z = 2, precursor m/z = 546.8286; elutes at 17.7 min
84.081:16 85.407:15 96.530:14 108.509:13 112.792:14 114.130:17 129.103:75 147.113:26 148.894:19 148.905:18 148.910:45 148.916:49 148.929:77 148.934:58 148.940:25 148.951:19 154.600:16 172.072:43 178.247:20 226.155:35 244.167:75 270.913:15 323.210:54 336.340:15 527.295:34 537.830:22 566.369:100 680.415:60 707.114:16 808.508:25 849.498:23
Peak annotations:
147.113 → y1 +K
244.167 → y2 +P
566.369 → y5 +PPK
680.415 → y6 +N
808.508 → y7 +K
172.072 → b2 +GN
527.295 → b5 +LKN
849.498 → b8 +PPK
129.103 → y1-H2O
226.155 → y2-H2O
537.830 → prec-H2O²⁺
323.210 → internal PPK
84.081 → immonium K-NH3
Suggested sequence: GNLKNPPKPK
Assignment confidence: almost certain, 99%
Modifications: none
Molecular formula: C49H85N15O13
Calculated monoisotopic mass: 1091.6451 Da
Error: -2.3 ppm
Matched intensity: 56%
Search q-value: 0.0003
Residues whose order the peaks leave open: G1-N2, P6-K8

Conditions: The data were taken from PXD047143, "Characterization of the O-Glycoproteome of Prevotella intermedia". Sample source (organism): Prevotella intermedia ATCC 25611 = DSM 20706. Experimental condition: strain: ATCC 25611. Digest: trypsin. For these measurements the instrument was Orbitrap Fusion Lumos.